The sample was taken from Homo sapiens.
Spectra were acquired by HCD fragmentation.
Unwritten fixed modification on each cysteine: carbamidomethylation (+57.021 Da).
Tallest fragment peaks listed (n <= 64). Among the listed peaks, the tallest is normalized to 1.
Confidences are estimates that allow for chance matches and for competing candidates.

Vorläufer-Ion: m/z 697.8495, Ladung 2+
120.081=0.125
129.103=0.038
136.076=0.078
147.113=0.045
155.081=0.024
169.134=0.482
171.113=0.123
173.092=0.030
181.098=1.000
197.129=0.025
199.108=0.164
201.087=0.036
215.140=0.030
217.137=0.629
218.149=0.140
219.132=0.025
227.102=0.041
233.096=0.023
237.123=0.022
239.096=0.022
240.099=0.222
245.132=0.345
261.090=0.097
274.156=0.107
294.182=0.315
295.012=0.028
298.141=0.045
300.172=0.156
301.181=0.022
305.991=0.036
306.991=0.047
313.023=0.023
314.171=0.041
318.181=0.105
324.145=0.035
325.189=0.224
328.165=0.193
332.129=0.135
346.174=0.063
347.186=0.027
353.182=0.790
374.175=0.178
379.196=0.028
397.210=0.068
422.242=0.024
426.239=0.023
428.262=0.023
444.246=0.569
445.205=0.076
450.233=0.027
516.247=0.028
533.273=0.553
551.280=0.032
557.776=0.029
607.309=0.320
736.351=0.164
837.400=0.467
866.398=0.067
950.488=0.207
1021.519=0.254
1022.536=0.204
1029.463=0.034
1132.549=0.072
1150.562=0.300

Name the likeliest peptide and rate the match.
LMEALTEYPEAK
Conf.: 99%

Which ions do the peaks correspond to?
{"129.103": "y1-18", "136.076": "Imm-Y", "147.113": "y1", "217.137": "a2", "218.149": "y2", "245.132": "b2", "298.141": "int PEA", "314.171": "int EAL", "332.129": "int MEA", "374.175": "b3", "426.239": "y4-18", "444.246": "y4", "607.309": "y5", "736.351": "y6", "837.400": "y7", "950.488": "y8", "1021.519": "y9", "1132.549": "y10-18", "1150.562": "y10"}

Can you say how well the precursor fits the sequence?
Theoretical m/z = 697.8472, thus error = +3.2 ppm.